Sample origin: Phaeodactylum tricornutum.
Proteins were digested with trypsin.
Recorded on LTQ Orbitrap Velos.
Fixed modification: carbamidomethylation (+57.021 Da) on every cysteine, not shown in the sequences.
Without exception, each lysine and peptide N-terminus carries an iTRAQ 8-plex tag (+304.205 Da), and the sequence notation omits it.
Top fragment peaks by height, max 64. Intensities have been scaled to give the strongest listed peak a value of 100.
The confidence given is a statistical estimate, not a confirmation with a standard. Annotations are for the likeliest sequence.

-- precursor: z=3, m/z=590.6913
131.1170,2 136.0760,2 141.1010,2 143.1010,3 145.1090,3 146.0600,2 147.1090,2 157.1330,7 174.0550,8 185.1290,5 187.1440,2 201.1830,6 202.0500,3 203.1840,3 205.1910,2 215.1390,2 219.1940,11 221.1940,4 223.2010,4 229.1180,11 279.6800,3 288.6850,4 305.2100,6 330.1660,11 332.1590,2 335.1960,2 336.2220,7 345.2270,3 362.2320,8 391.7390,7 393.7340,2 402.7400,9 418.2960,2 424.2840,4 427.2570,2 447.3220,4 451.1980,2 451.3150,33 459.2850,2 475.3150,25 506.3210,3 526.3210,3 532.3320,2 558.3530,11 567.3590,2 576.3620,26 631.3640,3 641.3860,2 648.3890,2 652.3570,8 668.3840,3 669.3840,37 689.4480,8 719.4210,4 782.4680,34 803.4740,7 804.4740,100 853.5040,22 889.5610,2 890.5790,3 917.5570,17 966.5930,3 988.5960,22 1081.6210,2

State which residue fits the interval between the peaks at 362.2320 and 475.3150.
The two peaks differ by 113.0830; this matches leucine or isoleucine (L/I), residue mass 113.0841.

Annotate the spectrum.
451.3150 → y1 +K
669.3840 → y2 +W(+31.99)
335.1960 → y2 2+
782.4680 → y3 +L
391.7390 → y3 2+
853.5040 → y4 +A
427.2570 → y4 2+
966.5930 → y5 +I
1081.6210 → y6 +D
362.2320 → b1 +G
475.3150 → b2 +I
576.3620 → b3 +T
689.4480 → b4 +I
804.4740 → b5 +D
917.5570 → b6 +I
988.5960 → b7 +A
652.3570 → y2-NH3
558.3530 → b3-H2O
447.3220 → a2
889.5610 → a6
157.1330 → internal-IA-CO
185.1290 → internal-IA
187.1440 → internal-IT-CO
215.1390 → internal-IT
229.1180 → internal-ID
330.1660 → internal-TID
332.1590 → internal-LW(+31.99)
305.2100 → cleaved tag

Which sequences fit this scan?
GITIDIALW(+31.99)K
Estimated confidence: 90%